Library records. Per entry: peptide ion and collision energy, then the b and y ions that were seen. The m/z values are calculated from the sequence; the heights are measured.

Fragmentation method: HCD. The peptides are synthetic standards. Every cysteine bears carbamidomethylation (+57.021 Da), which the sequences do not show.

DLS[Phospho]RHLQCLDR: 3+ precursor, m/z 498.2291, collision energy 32
#1 175.119|54 [y1]
#2 290.146|11 [y2]
#3 346.163|5 [y5^2]
#4 403.230|29 [y3]
#5 471.235|4 [y7^2]
#6 549.285|10 [y8^2]
#7 563.261|100 [y4]
#8 691.319|63 [y5]
#9 804.403|14 [y6]

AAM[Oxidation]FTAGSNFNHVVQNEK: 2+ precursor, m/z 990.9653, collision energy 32
#1 143.081|4 [b2]
#2 147.113|9 [y1]
#3 276.155|7 [y2]
#4 290.117|71 [b3]
#5 390.198|39 [y3]
#6 518.257|40 [y4]
#7 538.233|20 [b5]
#8 609.270|6 [b6]
#9 617.325|62 [y5]
#10 686.834|6 [y12^2]
#11 716.394|17 [y6]
#12 722.352|19 [y13^2]
#13 772.876|34 [y14^2]
#14 846.410|24 [y15^2]
#15 853.453|34 [y7]
#16 919.928|21 [y16^2]
#17 967.496|25 [y8]
#18 1114.564|20 [y9]
#19 1228.607|31 [y10]
#20 1265.537|17 [b12]
#21 1315.639|26 [y11]
#22 1364.605|19 [b13]
#23 1372.660|100 [y12]
#24 1443.698|69 [y13]
#25 1463.674|9 [b14]
#26 1544.745|42 [y14]
#27 1691.814|10 [y15]

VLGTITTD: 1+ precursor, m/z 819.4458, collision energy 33
#1 213.160|78 [b2]
#2 235.092|30 [y2]
#3 270.181|28 [b3]
#4 336.140|28 [y3]
#5 371.229|100 [b4]
#6 449.224|6 [y4]
#7 484.313|14 [b5]
#8 585.361|6 [b6]

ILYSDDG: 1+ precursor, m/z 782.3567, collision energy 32
#1 191.066|18 [y2]
#2 227.175|100 [b2]
#3 306.093|18 [y3]
#4 390.239|11 [b3]
#5 393.125|19 [y4]
#6 556.189|21 [y5]
#7 592.298|3 [b5]

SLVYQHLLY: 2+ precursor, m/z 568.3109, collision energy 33
#1 182.081|29 [y1]
#2 201.123|100 [b2]
#3 295.165|6 [y2]
#4 300.192|16 [b3]
#5 364.690|2 [b6^2]
#6 545.308|22 [y4]
#7 591.314|1 [b5]
#8 673.367|5 [y5]
#9 728.373|10 [b6]
#10 836.430|16 [y6]
#11 841.457|12 [b7]
#12 935.499|13 [y7]
#13 954.541|4 [b8]

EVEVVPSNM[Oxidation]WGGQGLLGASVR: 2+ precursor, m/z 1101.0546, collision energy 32
#1 175.119|19 [y1]
#2 229.118|55 [b2]
#3 274.187|5 [y2]
#4 358.161|100 [b3]
#5 361.219|18 [y3]
#6 432.257|8 [y4]
#7 457.229|64 [b4]
#8 489.278|30 [y5]
#9 556.298|10 [b5]
#10 602.362|15 [y6]
#11 715.446|4 [y7]
#12 772.468|16 [y8]
#13 823.409|50 [y16^2]
#14 872.944|5 [y17^2]
#15 900.526|3 [y9]
#16 957.548|12 [y10]
#17 1014.569|32 [y11]
#18 1200.648|22 [y12]
#19 1347.684|6 [y13]
#20 1461.727|5 [y14]
#21 1548.759|5 [y15]
#22 1645.812|65 [y16]
#23 1744.880|4 [y17]

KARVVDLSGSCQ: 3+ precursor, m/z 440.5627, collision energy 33
#1 147.076|100 [y1]
#2 200.139|2 [b2]
#3 277.692|1 [b5^2]
#4 307.107|10 [y2]
#5 391.748|15 [b7^2]
#6 435.264|20 [b8^2]
#7 463.775|29 [b9^2]
#8 507.291|27 [b10^2]
#9 554.377|4 [b5]
#10 587.306|3 [b11^2]
#11 669.404|17 [b6]
#12 782.488|9 [b7]
#13 869.520|4 [b8]
#14 926.542|9 [b9]
#15 1013.574|5 [b10]

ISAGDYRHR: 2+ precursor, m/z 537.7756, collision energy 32
#1 175.119|96 [y1]
#2 201.123|22 [b2]
#3 312.178|19 [y2]
#4 316.175|100 [y4^2]
#5 373.688|6 [y5^2]
#6 402.199|6 [y6^2]
#7 437.718|20 [y7^2]
#8 481.234|45 [y8^2]
#9 631.342|11 [y4]
#10 763.373|25 [b7]
#11 900.432|33 [b8]
#12 961.460|9 [y8]

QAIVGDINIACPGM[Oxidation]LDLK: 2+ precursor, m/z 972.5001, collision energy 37
#1 147.113|11 [y1]
#2 200.103|89 [b2]
#3 260.197|21 [y2]
#4 313.187|100 [b3]
#5 375.224|13 [y3]
#6 412.255|7 [b4]
#7 488.308|13 [y4]
#8 567.288|16 [y10^2]
#9 584.304|11 [b6]
#10 635.343|4 [y5]
#11 692.365|3 [y6]
#12 697.388|2 [b7]
#13 789.417|48 [y7]
#14 949.448|10 [y8]
#15 1020.485|12 [y9]
#16 1133.569|3 [y10]
#17 1247.612|2 [y11]
#18 1360.696|1 [y12]
#19 1532.745|2 [y14]
#20 1569.776|1 [b15]

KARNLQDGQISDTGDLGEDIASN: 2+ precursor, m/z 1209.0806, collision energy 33
#1 133.061|19 [y1]
#2 200.139|2 [b2]
#3 220.093|30 [y2]
#4 291.130|16 [y3]
#5 356.240|11 [b3]
#6 404.214|7 [y4]
#7 470.283|9 [b4]
#8 519.241|3 [y5]
#9 583.367|14 [b5]
#10 606.328|3 [b11^2]
#11 648.284|2 [y6]
#12 663.842|10 [b12^2]
#13 705.305|7 [y7]
#14 711.426|31 [b6]
#15 714.365|6 [b13^2]
#16 742.876|5 [b14^2]
#17 800.390|49 [b15^2]
#18 818.389|10 [y8]
#19 826.453|100 [b7]
#20 856.932|17 [b16^2]
#21 883.474|11 [b8]
#22 885.442|6 [b17^2]
#23 949.964|13 [b18^2]
#24 990.437|5 [y10]
#25 1007.477|71 [b19^2]
#26 1011.533|28 [b9]
#27 1064.019|15 [b20^2]
#28 1099.538|14 [b21^2]
#29 1124.617|30 [b10]
#30 1143.054|6 [b22^2]
#31 1211.649|8 [b11]
#32 1326.676|21 [b12]
#33 1427.724|3 [b13]
#34 1599.772|3 [b15]

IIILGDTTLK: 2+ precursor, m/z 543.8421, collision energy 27
#1 147.113|1 [y1]
#2 227.175|60 [b2]
#3 340.259|20 [b3]
#4 361.245|1 [y3]
#5 430.758|5 [y8^2]
#6 453.344|2 [b4]
#7 462.292|4 [y4]
#8 487.300|1 [y9^2]
#9 577.319|2 [y5]
#10 634.341|43 [y6]
#11 747.425|46 [y7]
#12 860.509|100 [y8]
#13 973.593|7 [y9]

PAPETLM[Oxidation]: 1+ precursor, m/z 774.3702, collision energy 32
#1 166.053|28 [y1]
#2 169.097|12 [b2]
#3 266.150|3 [b3]
#4 279.137|15 [y2]
#5 380.185|17 [y3]
#6 395.193|14 [b4]
#7 496.240|11 [b5]
#8 606.280|100 [y5]
#9 609.324|9 [b6]
#10 677.317|11 [y6]